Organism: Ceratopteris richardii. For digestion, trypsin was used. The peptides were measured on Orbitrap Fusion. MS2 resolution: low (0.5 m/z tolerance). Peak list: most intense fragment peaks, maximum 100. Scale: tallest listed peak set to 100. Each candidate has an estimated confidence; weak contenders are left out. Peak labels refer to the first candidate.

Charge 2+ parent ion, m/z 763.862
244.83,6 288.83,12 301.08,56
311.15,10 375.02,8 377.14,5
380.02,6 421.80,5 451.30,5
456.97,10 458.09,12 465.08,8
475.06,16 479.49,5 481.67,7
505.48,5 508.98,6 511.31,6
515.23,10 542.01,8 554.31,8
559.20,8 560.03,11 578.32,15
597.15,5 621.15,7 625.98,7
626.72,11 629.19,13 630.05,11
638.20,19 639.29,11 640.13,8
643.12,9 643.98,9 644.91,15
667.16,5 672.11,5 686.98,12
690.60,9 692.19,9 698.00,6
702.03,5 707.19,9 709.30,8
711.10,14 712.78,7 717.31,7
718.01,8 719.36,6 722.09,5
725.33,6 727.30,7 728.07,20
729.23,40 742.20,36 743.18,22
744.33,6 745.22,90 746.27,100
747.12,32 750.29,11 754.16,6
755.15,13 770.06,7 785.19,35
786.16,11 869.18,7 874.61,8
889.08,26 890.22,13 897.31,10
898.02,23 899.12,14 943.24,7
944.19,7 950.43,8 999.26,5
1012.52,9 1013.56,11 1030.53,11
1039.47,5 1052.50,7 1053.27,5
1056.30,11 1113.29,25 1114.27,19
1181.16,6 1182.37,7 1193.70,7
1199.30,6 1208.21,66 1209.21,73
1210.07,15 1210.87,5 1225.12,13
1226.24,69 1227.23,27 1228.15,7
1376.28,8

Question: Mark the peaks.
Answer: y3 301.08, y5 515.23, y6 629.19, y7 742.20, y8 889.08, y9 1052.50, b4 475.06, b5 638.20, b6 785.19, b7 898.02, b9 1113.29, b10 1226.24, y7-NH3 725.33, b4-H2O 456.97, b4-NH3 458.09, b5-NH3 621.15, y7 isotope 743.18, b6 isotope 786.16, y8 isotope 890.22, b7 isotope 899.12, b9 isotope 1114.27, b10 isotope 1227.23

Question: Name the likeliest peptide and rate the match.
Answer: (-17.03)-QFSEYFINTLPAN
Estimated probability: 99%

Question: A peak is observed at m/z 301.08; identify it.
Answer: The identity of the m/z 301.08 peak is y3: the last 3 residues (PAN), charge 1+.

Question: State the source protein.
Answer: DJ-1/PfpI domain-containing protein (KP509_02G044100, A0A8T2V8W8), residues 232 to 244 (shared; other genes: 7).